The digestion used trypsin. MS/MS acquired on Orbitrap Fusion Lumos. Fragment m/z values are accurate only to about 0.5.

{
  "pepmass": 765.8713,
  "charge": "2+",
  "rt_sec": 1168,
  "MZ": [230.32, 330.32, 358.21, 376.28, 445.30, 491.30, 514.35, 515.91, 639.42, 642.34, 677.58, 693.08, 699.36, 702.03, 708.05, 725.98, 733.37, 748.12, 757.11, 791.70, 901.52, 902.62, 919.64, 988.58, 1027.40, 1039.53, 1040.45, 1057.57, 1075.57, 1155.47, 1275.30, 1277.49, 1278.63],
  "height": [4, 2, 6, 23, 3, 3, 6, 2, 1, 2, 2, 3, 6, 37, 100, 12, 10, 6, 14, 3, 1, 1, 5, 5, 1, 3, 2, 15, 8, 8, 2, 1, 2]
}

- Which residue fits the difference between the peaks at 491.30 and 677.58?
  The gap amounts to 186.28; the matching residue is tryptophan (W) at residue mass 186.08.

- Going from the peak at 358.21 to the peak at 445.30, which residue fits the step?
  Gap: 87.09 | Match: serine (S) | Residue mass: 87.03

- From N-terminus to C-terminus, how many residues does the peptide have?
  Its length is 8 residues.

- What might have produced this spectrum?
  (+229.16)-QSS(+79.97)QNWDK(+229.16) (probable)

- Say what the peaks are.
  y1 376.28, b7-H3PO4 1057.57, p-H2O(2+) 757.11, b7 1155.47, y7-H3PO4 1075.57, b3-H3PO4 514.35, b1 358.21, y6-H3PO4 988.58, y5 919.64, b2 445.30, y2 491.30, y3 677.58, b4-H3PO4 642.34, a1 330.32, b6 1040.45, y5-H2O 901.52

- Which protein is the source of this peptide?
  Nck-associated protein 5 (NCKAP5, O14513), residues 365 to 372.

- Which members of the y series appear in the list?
  y1, y2, y3 and y5.

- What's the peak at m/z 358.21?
  The signal at m/z 358.21 corresponds to b1, namely the first residue (Q), charge 1+.

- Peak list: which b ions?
  b1, b2, b6 and b7.